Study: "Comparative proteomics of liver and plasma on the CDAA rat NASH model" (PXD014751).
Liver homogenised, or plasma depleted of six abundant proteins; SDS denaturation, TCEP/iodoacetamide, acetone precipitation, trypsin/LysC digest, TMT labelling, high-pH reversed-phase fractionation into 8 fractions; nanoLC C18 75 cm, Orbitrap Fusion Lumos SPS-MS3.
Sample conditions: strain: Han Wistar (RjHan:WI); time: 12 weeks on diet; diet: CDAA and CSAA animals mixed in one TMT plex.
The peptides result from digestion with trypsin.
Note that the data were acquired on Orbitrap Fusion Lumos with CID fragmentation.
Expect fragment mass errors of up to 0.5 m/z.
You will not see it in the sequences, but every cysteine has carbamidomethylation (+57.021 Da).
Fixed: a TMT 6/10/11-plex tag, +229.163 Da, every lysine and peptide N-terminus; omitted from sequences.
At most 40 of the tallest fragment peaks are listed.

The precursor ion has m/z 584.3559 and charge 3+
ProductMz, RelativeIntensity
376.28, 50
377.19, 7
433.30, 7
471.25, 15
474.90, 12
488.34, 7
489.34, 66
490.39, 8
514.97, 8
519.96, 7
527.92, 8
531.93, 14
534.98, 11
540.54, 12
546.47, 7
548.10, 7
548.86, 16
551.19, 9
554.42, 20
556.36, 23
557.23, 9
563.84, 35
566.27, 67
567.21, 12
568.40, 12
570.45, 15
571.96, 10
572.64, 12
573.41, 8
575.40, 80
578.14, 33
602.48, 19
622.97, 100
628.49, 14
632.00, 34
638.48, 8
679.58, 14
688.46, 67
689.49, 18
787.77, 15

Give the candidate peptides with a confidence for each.
VLPVYM(ox)NSLLK (0.99)

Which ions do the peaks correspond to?
622.97 b9-H2O++
575.40 b8++
688.46 b10++
566.27 b8-H2O++
489.34 y2
376.28 y1
632.00 b9++
602.48 y3
679.58 b10-H2O++
531.93 b7++
474.90 b6++
490.39 y2 M+1
638.48 b4
377.19 y1 M+1

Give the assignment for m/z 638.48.
The ion b4 accounts for m/z 638.48: the first 4 residues (VLPV), charge 1+.

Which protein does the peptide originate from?
SEC24 homolog D, COPII coat complex component (ENSRNOG00000070921, A0A8I6AII2), residues 861 to 871; number of other genes with the same peptide: 2.